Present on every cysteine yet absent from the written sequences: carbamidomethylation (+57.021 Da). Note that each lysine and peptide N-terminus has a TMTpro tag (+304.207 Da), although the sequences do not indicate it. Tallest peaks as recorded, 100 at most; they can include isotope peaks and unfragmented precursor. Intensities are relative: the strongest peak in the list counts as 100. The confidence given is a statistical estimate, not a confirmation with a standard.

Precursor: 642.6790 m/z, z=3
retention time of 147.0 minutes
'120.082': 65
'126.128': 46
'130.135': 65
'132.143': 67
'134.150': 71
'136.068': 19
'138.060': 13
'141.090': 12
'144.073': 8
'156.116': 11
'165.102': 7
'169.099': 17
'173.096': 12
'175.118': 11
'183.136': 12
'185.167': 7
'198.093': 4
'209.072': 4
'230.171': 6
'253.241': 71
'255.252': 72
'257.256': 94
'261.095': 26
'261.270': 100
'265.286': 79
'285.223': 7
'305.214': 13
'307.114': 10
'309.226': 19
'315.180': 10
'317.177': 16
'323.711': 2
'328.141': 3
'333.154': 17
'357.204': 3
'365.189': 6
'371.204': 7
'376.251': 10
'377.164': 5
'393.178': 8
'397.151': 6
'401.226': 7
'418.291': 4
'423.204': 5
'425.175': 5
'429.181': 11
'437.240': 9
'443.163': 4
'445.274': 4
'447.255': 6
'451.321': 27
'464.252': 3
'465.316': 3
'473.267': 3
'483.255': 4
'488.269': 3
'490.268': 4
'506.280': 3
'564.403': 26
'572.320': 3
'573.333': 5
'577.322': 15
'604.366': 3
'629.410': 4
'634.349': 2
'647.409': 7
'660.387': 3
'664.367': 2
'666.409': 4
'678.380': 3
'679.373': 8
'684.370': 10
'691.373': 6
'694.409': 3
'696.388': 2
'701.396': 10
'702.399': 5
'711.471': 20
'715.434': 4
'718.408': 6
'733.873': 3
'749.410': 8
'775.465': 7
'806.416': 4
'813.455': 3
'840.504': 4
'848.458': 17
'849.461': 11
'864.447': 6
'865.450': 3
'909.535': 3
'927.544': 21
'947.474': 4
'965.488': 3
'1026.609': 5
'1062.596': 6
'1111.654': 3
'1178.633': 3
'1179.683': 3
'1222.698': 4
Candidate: ASNTADTLFQEVLGR (near certain, 99%)
Mods: only the fixed ones; Calculated mass: 1925.0179 Da; Precursor error: -1.4 ppm; Explained intensity: 32%; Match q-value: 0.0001; Observed mass: 1925.015 Da; Order not fixed by the main ion series: S2-N3, E11-G14
Labelled peaks:
m/z 175.118: y1
m/z 573.333: y5
m/z 701.396: y6
m/z 848.458: y7
m/z 1062.596: y9
m/z 376.251: b1
m/z 577.322: b3
m/z 678.380: b4
m/z 749.410: b5
m/z 864.447: b6
m/z 965.488: b7
m/z 684.370: y6-17
m/z 445.274: b2-18
m/z 947.474: b7-18
m/z 120.082: imm(F)
m/z 305.214: whole tag
m/z 126.128: reporter ion
m/z 130.135: reporter ion
m/z 132.143: reporter ion
m/z 134.150: reporter ion
m/z 702.399: y6 isotope
m/z 849.461: y7 isotope
m/z 865.450: b6 isotope

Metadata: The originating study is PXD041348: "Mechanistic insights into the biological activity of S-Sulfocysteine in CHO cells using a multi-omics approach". Sample species: Cricetulus griseus. Sample details: run type: fraction series; strain: CHO-K1 GS; material: cells; extract: tryptic peptides, high pH reversed-phase fraction; fraction: fraction 3. The proteins were cleaved with trypsin. Measurements were performed with timsTOF Pro as the instrument.